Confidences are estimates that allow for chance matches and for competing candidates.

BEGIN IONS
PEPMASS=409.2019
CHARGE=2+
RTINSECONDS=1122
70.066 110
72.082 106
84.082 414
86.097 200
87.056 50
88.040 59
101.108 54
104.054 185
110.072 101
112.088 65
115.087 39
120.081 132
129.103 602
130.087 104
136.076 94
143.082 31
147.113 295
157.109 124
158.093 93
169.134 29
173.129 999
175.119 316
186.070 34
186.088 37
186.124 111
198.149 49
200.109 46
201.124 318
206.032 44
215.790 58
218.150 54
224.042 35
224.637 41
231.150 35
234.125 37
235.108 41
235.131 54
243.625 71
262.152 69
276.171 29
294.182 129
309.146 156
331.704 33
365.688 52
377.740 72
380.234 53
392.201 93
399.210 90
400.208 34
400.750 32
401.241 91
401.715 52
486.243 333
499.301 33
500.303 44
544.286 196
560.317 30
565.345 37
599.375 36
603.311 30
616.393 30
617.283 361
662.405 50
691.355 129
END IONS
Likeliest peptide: SLMSHSR
Confidence in the match: 99%
Formula: C32H56N12O11S
Calculated mass: 816.3912 Da
Share of listed intensity explained: 47%
From protein: Ribosomal protein L3 (Esi_0110_0046, D7FHR5)
Position in protein: 374-380
Assignments: {"immonium L/I": 86.097, "immonium M": 104.054, "immonium H": 110.072, "immonium R-NH3": 112.088, "y1-H2O": 157.109, "y1-NH3": 158.093, "a2": 173.129, "y1": 175.119, "b2": 201.124, "y4 2+": 243.625, "y2": 262.152, "y5 2+": 309.146, "y6 2+": 365.688, "y3": 399.210, "y4": 486.243, "y5": 617.283}

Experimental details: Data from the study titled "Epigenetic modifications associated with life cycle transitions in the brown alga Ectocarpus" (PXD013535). In terms of species, the sample is from Ectocarpus siliculosus. Digestion of the proteins employed trypsin. Mass spectrometer Q Exactive HF-X, fragmentation HCD.